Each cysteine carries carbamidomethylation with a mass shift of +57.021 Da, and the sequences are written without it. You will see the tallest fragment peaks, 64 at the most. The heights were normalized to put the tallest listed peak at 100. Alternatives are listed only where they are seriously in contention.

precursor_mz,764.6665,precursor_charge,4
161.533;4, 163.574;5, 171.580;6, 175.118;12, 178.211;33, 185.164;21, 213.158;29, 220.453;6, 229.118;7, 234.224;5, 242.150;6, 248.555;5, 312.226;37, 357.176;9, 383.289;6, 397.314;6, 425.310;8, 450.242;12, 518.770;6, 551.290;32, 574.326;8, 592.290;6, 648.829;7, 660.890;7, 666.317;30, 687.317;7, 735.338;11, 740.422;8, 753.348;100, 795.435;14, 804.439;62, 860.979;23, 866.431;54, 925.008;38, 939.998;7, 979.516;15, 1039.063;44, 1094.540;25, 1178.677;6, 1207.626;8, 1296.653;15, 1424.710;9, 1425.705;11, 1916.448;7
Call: VIVLPYDKHIAAGTEIQLDLLSDTFQR, probability 0.99
Elemental formula: C139H223N35O42; Intensity explained: 80%; Cleavages seen: 16 of 26; From protein: CobQ/CobB/MinD/ParA nucleotide binding domain-containing protein (MSMEG_0067, A0QNJ7); Species: Mycolicibacterium smegmatis; Residues the ladder does not order: V1-I2, P5-I10, G13-E15, F25-Q26
Explained peaks: y1+ at 175.12, a2+ at 185.16, b2+ at 213.16, internal LD at 229.12, internal IQ at 242.15, b3+ at 312.23, internal QLD at 357.18, a4+ at 397.31, b4+ at 425.31, y3+ at 450.24, y4+ at 551.29, b16+++ at 574.33, b12++ at 660.89, y5+ at 666.32, y6-H2O+ at 735.34, y6+ at 753.35, b15-H2O++ at 795.44, b15++ at 804.44, b16++ at 860.98, y7+ at 866.43, b17++ at 925.01, y8+ at 979.52, b19++ at 1039.06, y9+ at 1094.54, b10+ at 1178.68, y10+ at 1207.63

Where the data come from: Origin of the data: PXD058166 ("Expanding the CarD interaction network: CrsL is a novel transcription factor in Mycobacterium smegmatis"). organism=Mycolicibacterium smegmatis. Experimental condition: material: cells; genotype: ApeB-FLAG; treatment: anhydrotetracycline induction; dose: 10 ng/mL anhydrotetracycline; time: stationary phase (24 h); medium: Middlebrook 7H9 with 0.2% glycerol and 0.05% Tween 80; extract: anti-FLAG immunoprecipitation eluate. Digestion protease: trypsin. MS2 spectra: HCD, acquired on Orbitrap Fusion Lumos.